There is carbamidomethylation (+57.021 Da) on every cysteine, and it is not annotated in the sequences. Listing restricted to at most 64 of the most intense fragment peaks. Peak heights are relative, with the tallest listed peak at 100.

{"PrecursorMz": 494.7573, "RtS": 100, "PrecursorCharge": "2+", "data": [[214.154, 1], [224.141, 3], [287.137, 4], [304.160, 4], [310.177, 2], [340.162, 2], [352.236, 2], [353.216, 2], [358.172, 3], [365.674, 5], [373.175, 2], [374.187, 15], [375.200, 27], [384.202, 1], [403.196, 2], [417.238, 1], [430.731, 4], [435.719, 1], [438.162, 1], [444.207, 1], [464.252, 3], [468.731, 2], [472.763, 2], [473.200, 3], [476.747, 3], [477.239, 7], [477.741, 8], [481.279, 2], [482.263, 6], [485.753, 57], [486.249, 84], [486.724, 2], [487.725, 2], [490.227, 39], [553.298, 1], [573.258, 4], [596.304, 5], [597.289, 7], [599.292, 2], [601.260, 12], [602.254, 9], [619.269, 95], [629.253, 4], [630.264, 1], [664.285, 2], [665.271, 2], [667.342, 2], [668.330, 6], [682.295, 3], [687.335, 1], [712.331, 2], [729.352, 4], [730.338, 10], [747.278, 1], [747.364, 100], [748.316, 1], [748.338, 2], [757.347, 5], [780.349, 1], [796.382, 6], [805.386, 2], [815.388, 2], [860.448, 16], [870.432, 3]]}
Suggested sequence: QLKEDAER [almost certain]
Chemical formula: C40H69N13O16 | Error: +1.5 ppm | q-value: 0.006 | Precursor neutral mass: 987.500 Da
Peak annotations:
304.16	y2
375.20	y3
490.23	y4
619.27	y5
747.36	y6
374.19	y6^2
860.45	y7
430.73	y7^2
287.14	y2-NH3
358.17	y3-NH3
473.20	y4-NH3
601.26	y5-H2O
729.35	y6-H2O
730.34	y6-NH3
365.67	y6-NH3^2
224.14	b2-H2O
352.24	b3-H2O
353.22	b3-NH3
481.28	b4-H2O
482.26	b4-NH3
596.30	b5-H2O
597.29	b5-NH3
667.34	b6-H2O
668.33	b6-NH3
796.38	b7-H2O
214.15	a2
485.75	precursor-H2O^2
486.25	precursor-NH3^2
373.18	int KED
444.21	int KEDA

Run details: Origin (species): Adineta vaga. The peptides result from digestion with trypsin. MS used: timsTOF Pro.